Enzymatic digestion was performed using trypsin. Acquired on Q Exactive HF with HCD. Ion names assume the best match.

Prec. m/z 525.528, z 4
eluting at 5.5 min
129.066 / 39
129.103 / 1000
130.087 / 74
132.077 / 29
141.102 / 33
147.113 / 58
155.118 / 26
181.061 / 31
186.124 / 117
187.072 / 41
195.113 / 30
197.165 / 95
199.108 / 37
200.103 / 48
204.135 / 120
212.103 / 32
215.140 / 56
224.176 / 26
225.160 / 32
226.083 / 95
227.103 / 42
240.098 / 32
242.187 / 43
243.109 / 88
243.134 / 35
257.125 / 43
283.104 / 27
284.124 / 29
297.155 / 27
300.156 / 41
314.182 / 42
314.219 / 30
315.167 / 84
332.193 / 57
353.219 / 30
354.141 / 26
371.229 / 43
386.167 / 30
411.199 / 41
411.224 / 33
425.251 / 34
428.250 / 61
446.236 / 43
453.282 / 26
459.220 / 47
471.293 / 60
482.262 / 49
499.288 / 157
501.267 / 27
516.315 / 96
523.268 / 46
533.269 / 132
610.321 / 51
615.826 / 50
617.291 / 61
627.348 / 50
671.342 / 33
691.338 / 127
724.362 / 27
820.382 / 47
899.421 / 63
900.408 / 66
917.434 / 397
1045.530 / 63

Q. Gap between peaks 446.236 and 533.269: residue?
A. The two peaks differ by 87.033; this matches serine (S), residue mass 87.032.

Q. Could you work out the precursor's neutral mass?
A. Mass (neutral) 2098.083 Da, computed as (m/z − 1.00728) × 4.

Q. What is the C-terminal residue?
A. Lysine (K).

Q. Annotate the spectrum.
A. 129.066 -> int GA, 129.103 -> y1-H2O, 130.087 -> y1-NH3, 147.113 -> y1, 186.124 -> y2-H2O, 187.072 -> int EG, 199.108 -> int PE-CO, 200.103 -> int AQ, 204.135 -> y2, 215.140 -> int IE-CO, 224.176 -> b2-H2O, 225.160 -> b2-NH3, 227.103 -> int PE, 242.187 -> b2, 243.109 -> int QN, 243.134 -> int IE, 257.125 -> int GAQ, 284.124 -> int PEG, 300.156 -> int IEG, 314.182 -> y3-H2O, 314.219 -> int GKK, 315.167 -> y3-NH3, 332.193 -> y3, 353.219 -> b3-H2O, 371.229 -> b3, 386.167 -> int EGAQ, 411.224 -> b4-NH3, 428.250 -> b4, 446.236 -> y4, 459.220 -> y9++, 471.293 -> a5, 482.262 -> b5-NH3, 499.288 -> b5, 523.268 -> y10++, 533.269 -> y5, 610.321 -> b6-NH3, 615.826 -> y12++, 617.291 -> y6-NH3, 627.348 -> b6, 671.342 -> y13-NH3++, 691.338 -> y7, 724.362 -> b7-NH3, 820.382 -> y8, 899.421 -> y9-H2O, 900.408 -> y9-NH3, 917.434 -> y9, 1045.530 -> y10

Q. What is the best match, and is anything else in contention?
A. KIEGAQNQGKKPEGTSNQGK, probability 99%

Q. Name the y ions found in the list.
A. y1, y2, y3, y4, y5, y7, y8, y9, y10 and y12.